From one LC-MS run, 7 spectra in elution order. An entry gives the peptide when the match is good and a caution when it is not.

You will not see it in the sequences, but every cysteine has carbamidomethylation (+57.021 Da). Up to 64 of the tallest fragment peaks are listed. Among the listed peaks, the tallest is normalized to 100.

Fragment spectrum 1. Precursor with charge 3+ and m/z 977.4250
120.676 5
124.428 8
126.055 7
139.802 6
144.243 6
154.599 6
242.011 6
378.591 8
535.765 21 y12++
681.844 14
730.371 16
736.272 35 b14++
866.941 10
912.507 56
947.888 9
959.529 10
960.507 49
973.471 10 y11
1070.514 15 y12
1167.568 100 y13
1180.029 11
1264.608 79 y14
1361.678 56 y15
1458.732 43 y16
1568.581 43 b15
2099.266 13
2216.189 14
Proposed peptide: AAGEDDN(deam)GCRDDPPPPPPPPTSGGSGSAPR selected as M+1
Reliability: 60%

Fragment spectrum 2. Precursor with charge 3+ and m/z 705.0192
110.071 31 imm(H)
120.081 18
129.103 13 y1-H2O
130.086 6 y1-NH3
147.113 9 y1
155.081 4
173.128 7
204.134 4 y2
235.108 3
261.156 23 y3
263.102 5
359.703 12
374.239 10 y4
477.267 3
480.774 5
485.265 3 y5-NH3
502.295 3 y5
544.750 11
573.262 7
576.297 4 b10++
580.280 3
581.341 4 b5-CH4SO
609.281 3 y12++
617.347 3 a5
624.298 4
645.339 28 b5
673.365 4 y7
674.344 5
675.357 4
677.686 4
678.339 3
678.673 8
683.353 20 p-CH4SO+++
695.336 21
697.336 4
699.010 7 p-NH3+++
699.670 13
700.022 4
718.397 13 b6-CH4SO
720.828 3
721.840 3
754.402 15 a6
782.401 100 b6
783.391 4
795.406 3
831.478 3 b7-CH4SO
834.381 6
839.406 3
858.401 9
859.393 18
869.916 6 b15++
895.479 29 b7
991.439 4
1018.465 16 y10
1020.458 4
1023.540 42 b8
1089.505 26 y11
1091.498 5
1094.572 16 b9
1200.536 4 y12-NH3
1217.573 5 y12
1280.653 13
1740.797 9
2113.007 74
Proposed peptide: M(ox)REIVHIQAGQCGNQIGGK selected as M+1
Reliability: 99%
Calculated monoisotopic mass: 2111.0364 Da

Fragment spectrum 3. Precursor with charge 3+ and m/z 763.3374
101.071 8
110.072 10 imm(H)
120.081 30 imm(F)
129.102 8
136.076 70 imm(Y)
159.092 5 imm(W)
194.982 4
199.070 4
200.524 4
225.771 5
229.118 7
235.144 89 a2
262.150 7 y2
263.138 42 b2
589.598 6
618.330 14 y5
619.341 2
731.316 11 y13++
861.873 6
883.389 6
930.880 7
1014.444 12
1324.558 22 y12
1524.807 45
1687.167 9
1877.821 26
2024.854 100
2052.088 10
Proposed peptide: VYFSTTAGHTCTGDGN(deam)AWVSR
Reliability: 45%

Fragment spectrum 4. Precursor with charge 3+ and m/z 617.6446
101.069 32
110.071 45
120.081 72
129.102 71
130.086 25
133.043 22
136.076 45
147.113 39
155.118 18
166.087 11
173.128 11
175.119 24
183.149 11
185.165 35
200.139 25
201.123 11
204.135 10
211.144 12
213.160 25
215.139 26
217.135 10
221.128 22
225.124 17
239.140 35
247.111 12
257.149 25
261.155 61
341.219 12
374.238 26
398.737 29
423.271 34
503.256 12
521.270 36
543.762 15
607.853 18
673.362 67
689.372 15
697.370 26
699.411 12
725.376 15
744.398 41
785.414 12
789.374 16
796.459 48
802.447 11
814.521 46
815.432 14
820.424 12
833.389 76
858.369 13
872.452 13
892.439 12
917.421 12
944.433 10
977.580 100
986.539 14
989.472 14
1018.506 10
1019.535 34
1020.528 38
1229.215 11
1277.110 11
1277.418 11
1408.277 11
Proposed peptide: unknown

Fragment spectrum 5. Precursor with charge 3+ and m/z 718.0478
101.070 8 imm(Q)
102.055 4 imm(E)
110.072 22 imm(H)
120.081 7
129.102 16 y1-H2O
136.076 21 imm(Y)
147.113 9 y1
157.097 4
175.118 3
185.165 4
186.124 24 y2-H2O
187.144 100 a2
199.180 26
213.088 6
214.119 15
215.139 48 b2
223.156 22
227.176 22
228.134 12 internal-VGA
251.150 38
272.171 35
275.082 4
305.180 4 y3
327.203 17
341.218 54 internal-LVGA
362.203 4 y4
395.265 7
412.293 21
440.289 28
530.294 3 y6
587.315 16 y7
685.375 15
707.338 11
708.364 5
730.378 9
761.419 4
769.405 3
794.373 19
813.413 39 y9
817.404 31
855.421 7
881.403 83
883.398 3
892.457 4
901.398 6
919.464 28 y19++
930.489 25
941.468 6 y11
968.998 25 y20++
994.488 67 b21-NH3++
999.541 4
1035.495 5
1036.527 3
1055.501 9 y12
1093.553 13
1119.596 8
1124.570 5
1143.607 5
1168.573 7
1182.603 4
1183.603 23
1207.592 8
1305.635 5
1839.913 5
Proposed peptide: TLVGAYQLHLNGAPEGPAGTGK selected as M+1
Reliability: 99%
Calculated monoisotopic mass: 2150.1120 Da

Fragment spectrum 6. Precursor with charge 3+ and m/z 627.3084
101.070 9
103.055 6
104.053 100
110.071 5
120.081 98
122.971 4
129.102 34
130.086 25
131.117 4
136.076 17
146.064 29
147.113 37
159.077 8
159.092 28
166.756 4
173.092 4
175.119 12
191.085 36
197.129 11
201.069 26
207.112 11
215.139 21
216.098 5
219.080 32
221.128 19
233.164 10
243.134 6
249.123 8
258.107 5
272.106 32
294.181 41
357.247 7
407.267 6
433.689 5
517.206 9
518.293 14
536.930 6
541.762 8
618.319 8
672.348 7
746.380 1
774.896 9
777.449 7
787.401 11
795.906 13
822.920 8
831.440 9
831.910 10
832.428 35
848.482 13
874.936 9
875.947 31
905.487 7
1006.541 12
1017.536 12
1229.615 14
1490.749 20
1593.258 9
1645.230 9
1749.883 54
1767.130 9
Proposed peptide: unassigned

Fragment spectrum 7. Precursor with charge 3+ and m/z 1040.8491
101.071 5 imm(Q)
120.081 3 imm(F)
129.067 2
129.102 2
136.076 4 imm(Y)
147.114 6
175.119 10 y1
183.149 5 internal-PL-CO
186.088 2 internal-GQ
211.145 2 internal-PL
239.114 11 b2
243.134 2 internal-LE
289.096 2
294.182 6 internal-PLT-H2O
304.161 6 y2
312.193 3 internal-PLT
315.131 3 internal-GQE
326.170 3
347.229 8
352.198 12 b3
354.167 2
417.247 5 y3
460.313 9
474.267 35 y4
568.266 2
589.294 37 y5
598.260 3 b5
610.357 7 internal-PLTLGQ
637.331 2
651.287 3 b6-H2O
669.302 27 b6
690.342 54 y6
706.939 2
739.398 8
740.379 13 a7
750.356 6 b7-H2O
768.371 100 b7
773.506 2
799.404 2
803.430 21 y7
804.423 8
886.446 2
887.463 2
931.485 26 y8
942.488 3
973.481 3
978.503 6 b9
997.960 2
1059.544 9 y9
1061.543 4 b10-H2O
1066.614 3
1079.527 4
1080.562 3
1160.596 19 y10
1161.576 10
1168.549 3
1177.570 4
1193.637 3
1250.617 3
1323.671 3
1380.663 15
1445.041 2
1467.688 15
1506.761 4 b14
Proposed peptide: THLMDAVPLTLGQEFSGYTQQLTN(deam)GLER
Reliability: 99%
Calculated monoisotopic mass: 3119.5234 Da

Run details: The specimen is from Drosophila melanogaster. The sample: strain: w1118; material: sperm from seminal vesicles; time: 7 days old; medium: cornmeal medium. enzyme=trypsin. The instrument in this experiment was Q Exactive.